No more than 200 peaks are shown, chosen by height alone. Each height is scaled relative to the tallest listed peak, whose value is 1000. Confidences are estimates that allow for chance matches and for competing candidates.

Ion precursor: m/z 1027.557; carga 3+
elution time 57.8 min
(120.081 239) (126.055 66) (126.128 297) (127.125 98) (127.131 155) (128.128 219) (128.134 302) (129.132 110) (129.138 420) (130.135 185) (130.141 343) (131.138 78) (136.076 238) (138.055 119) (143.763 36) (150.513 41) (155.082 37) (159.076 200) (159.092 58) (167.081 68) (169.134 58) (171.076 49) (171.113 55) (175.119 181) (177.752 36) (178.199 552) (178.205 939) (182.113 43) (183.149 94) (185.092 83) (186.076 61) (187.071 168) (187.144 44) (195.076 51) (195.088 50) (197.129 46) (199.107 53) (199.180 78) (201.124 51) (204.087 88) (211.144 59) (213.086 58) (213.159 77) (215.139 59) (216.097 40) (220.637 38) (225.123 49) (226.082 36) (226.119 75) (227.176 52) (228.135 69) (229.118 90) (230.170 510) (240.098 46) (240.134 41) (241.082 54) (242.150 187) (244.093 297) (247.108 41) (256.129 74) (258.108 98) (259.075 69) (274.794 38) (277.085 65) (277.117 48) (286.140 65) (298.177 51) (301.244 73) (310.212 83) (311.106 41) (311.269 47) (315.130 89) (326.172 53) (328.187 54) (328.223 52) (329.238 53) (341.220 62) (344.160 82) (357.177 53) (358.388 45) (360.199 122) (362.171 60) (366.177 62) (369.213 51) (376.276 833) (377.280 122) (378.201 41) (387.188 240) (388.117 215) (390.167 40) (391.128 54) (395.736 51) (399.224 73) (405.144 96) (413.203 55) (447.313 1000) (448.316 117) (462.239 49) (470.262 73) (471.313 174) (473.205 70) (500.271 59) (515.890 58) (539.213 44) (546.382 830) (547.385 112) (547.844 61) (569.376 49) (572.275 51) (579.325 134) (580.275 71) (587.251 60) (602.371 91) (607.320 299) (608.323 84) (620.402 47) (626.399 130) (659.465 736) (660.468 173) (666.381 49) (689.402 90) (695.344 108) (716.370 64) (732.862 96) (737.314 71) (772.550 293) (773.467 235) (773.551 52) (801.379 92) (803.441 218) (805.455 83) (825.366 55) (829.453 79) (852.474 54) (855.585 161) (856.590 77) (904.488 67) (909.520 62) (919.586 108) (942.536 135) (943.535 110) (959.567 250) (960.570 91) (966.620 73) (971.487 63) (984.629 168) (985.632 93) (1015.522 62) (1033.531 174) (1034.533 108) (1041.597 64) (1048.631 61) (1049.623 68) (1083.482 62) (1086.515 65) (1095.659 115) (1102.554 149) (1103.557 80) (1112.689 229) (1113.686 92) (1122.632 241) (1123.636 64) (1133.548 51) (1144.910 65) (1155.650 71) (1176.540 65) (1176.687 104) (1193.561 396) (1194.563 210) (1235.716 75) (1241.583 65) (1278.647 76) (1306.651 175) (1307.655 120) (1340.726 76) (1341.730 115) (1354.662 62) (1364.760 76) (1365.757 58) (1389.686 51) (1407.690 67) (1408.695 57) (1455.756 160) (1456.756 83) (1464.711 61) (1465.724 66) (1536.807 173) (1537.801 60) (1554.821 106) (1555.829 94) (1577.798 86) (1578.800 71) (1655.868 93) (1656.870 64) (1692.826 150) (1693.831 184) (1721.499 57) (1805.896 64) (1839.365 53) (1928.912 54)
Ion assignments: {"376.28": "y1 +K[TMT6plex]", "447.31": "y2 +A", "546.38": "y3 +V", "659.47": "y4 +L", "772.55": "y5 +I", "919.59": "y6 +M[Oxidation]", "1048.63": "y7 +E", "1176.69": "y8 +Q", "242.15": "b2 +LQ", "341.22": "b3 +V", "470.26": "b4 +E", "607.32": "b5 +H", "803.44": "b7 +PV", "904.49": "b8 +T", "1033.53": "b9 +E", "1193.56": "b10 +C[Carbamidomethyl]", "1306.65": "b11 +I", "1407.69": "b12 +T", "1464.71": "b13 +G", "732.86": "b13^2", "1577.80": "b14 +L", "1692.83": "b15 +D", "1805.90": "b16 +L", "855.59": "y6-64", "984.63": "y7-64", "1112.69": "y8-64", "225.12": "b2-17", "1015.52": "b9-18", "1176.54": "b10-17", "1389.69": "b12-18", "695.34": "b12-18^2", "579.33": "a5", "1278.65": "a11", "286.14": "int(GLD)", "298.18": "int(PVT)", "328.19": "int(DLV)", "357.18": "int(QVE)", "366.18": "int(VEH)", "387.19": "int(TGLD)", "390.17": "int(EM[Oxidation]I)", "391.13": "int(TEC[Carbamidomethyl])", "399.22": "int(GLDL)", "405.14": "int(QEM[Oxidation])", "587.25": "int(PVTEC[Carbamidomethyl])", "230.17": "intact tag", "126.13": "reporter ion", "127.13": "reporter ion", "127.13": "reporter ion", "128.13": "reporter ion", "128.13": "reporter ion", "129.13": "reporter ion", "129.14": "reporter ion", "130.14": "reporter ion", "130.14": "reporter ion", "131.14": "reporter ion", "377.28": "y1 iso1", "448.32": "y2 iso1", "547.39": "y3 iso1", "608.32": "b5 iso1", "660.47": "y4 iso1", "773.55": "y5 iso1", "856.59": "y6-64 iso1", "985.63": "y7-64 iso1", "1034.53": "b9 iso1", "1113.69": "y8-64 iso1", "1194.56": "b10 iso1", "1307.66": "b11 iso1", "1408.70": "b12 iso1", "1465.72": "b13 iso1", "1578.80": "b14 iso1", "1693.83": "b15 iso1"}
Candidates, best first:
1. LQVEHPVTEC[Carbamidomethyl]ITGLDLVQEM[Oxidation]ILVAK[TMT6plex] (near certain)
PTMs: carbamidomethylation on C10, oxidation on M20 and a TMT 6/10/11-plex tag on K25 | Molecular formula: C133[13C]4H231N32[15N]O42S2 | Monoisotopic mass: 3079.6500 Da | Explained intensity: 51% | Bond coverage: 22 of 24 | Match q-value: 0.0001 | Source protein: Propionyl-CoA carboxylase alpha chain, mitochondrial (Pcca, Q91ZA3) | Taxon: Mus musculus | Precursor neutral mass: 3079.649 Da | Residues the ladder does not order: L1-Q2, P6-V7

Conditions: Biological source: Mus musculus. Sample conditions: run type: fraction series; material: liver; genotype: Hlcs floxed; time: 24 h fasted; tmt mix: eGFP-injected control and iCre-injected Hlcs liver knockout; fraction: 1. Digestion of the proteins employed trypsin. Mass spectrometer Orbitrap Fusion Lumos, fragmentation HCD.